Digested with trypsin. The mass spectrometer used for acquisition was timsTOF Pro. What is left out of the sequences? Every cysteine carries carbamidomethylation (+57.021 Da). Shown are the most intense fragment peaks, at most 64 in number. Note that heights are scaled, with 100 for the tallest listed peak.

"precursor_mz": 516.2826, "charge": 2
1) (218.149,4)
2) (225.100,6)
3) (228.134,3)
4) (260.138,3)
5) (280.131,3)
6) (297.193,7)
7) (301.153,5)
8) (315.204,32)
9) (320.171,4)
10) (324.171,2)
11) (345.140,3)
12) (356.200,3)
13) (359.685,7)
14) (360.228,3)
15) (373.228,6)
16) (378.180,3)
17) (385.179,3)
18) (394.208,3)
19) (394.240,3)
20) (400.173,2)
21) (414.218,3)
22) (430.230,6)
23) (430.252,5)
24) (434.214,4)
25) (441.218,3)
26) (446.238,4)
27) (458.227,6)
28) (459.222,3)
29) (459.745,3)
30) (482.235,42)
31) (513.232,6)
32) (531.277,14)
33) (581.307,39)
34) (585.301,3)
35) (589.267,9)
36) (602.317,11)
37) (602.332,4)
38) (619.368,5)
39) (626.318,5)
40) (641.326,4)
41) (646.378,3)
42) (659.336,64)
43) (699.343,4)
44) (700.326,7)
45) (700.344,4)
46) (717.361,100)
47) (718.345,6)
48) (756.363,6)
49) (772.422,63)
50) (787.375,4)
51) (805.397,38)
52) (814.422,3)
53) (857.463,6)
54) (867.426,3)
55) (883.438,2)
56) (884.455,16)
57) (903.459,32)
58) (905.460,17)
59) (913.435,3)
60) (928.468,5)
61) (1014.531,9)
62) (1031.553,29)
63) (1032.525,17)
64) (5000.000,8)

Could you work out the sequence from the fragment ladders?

A precursor at m/z 516.2826 with charge 2+ means a neutral mass of 1030.551 Da.

y series, read from the C-terminus, starting from water plus a proton (19.018):
y2 218.149: +199.131 = tentatively A + K, order unknown
y3 315.204: +97.055 = P
y4 430.230: +115.026 = D
y5 531.277: +101.047 = T
y6 602.317: +71.040 = A
y7 659.336: +57.019 = G
y8 772.422: +113.086 = L/I
y9 903.459: +131.037 = M
Gap from the last y ion to MH+: 128.10 = K

b series (read from the N-terminus; start 1.007, a proton):
b? 373.228: +372.221 = a stretch that the mass alone does not identify
b? 430.252: +57.024 = G
b? 602.332: +172.080 = tentatively A + T, order unknown
b? 717.361: +115.029 = D
b? 814.422: +97.061 = P
From the last b ion to the whole peptide (MH+, less water): 199.13 = tentatively A + K, order unknown

These steps get as far as KMLGATDP(199.131 Da), leaving the gaps open. L stands for leucine or isoleucine, which have the same mass.

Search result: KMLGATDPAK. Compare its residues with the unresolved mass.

- AK: calculated 199.132, observed 199.131
Total: 1030.548 Da calculated, 1030.551 Da from the precursor.

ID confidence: 0.99
Labelled peaks:
| m/z | ion |
|---|---|
| 218.15 | y2 |
| 315.20 | y3 |
| 430.23 | y4 |
| 531.28 | y5 |
| 602.32 | y6 |
| 659.34 | y7 |
| 772.42 | y8 |
| 903.46 | y9 |
| 373.23 | b3 |
| 430.25 | b4 |
| 602.33 | b6 |
| 717.36 | b7 |
| 814.42 | b8 |
| 297.19 | y3-H2O |
| 641.33 | y7-H2O |
| 356.20 | b3-NH3 |
| 585.30 | b6-NH3 |
| 699.34 | b7-H2O |
| 700.33 | b7-NH3 |
| 867.43 | b9-H2O |
| 1031.55 | p |
| 345.14 | int GATD |